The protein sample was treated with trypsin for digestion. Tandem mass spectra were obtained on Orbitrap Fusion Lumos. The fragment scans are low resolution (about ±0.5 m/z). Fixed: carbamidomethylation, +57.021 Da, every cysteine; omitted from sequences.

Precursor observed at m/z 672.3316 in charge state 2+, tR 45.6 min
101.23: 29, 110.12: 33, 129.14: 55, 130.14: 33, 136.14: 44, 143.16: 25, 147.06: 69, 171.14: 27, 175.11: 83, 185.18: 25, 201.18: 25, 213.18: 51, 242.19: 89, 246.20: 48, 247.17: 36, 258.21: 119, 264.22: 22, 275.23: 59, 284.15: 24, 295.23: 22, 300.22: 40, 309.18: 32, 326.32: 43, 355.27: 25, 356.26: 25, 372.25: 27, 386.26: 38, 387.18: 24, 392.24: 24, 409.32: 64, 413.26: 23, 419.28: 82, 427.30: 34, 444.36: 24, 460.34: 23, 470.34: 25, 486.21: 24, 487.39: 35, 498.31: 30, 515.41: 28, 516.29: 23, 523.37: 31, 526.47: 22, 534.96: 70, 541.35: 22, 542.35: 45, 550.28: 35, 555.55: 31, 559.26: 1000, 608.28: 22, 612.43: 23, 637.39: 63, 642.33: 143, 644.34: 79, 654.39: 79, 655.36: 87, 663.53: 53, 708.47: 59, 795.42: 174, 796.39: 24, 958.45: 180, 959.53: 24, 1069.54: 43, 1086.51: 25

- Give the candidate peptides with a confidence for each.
  SGLQYSANNYVK
Confidence: near certain

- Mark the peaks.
  147.06 (y1) | 246.20 (y2) | 409.32 (y3) | 523.37 (y4) | 637.39 (y5) | 708.47 (y6) | 795.42 (y7) | 958.45 (y8) | 1086.51 (y9) | 258.21 (b3) | 386.26 (b4) | 129.14 (y1-H2O) | 392.24 (y3-NH3) | 1069.54 (y9-NH3) | 136.14 (imm Y) | 796.39 (y7 13C) | 959.53 (y8 13C)

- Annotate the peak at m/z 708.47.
  It is y6 at m/z 708.47: the last 6 residues (ANNYVK), charge 1+.

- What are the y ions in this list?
  y1, y2, y3, y4, y5, y6, y7, y8 and y9.

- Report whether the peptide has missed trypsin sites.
  No site was missed.

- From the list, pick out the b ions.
  b3 and b4.